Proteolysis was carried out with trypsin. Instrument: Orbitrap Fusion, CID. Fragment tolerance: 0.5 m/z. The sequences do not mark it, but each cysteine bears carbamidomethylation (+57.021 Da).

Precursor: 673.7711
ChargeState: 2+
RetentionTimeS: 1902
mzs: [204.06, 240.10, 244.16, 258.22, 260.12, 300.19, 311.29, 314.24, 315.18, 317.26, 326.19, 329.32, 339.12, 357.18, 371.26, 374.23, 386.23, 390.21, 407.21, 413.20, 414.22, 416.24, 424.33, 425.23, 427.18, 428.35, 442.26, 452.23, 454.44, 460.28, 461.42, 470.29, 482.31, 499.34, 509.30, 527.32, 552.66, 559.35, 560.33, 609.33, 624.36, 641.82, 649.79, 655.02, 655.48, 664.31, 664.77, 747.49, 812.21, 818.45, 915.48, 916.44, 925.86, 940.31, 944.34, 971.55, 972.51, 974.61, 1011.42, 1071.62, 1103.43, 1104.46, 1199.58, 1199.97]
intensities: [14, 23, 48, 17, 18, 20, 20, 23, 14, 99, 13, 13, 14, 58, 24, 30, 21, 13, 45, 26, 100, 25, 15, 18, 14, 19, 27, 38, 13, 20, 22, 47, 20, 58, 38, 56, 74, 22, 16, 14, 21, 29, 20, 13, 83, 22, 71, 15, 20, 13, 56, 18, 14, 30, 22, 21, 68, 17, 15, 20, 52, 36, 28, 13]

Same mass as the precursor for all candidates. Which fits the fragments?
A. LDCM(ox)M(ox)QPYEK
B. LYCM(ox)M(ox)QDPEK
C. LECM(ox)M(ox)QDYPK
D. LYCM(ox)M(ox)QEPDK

C.

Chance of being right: 99%
Fragment assignments: 552.66 = y8^2, 664.77 = precursor-18^2, 1103.43 = b8, 244.16 = y2, 407.21 = y3, 1104.46 = y8, 940.31 = b7, 944.34 = y7, 390.21 = y3-17 or y6-18^2